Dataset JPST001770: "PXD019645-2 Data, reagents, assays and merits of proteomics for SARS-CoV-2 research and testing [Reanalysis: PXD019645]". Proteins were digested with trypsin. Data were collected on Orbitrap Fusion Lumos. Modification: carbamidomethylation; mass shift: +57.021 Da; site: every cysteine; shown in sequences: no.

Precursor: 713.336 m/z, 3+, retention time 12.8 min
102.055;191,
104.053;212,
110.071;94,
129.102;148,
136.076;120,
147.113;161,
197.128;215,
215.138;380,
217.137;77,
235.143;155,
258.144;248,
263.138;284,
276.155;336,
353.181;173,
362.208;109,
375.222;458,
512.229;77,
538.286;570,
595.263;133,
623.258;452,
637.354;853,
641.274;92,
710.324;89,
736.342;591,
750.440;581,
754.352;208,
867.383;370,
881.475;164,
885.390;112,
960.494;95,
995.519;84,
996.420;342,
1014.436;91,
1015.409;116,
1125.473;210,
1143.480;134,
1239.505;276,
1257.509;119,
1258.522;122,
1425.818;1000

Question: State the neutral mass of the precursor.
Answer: The neutral mass is 2136.986 Da, from (m/z − 1.00728) × 3.

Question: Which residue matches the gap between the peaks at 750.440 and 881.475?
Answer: The spacing of 131.035 matches methionine (M), whose residue mass is 131.040.

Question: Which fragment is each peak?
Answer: 147.113 [y1], 276.155 [y2], 375.222 [y3], 538.286 [y4], 637.354 [y5], 750.440 [y6], 881.475 [y7], 995.519 [y8], 641.274 [b5], 754.352 [b6], 885.390 [b7], 1014.436 [b8], 1143.480 [b9], 1257.509 [b10], 129.102 [y1-H2O], 258.144 [y2-H2O], 623.258 [b5-H2O], 736.342 [b6-H2O], 867.383 [b7-H2O], 996.420 [b8-H2O], 1125.473 [b9-H2O], 1239.505 [b10-H2O], 102.055 [a1], 215.138 [a2], 235.143 [internal VY-CO], 263.138 [internal VY], 362.208 [internal VYV], 512.229 [internal LCTH], 104.053 [immonium M], 110.071 [immonium H], 136.076 [immonium Y], 1258.522 [b10 iso1]

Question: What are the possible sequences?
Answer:
1. ELCTHLMEENMIVYVEK (99%)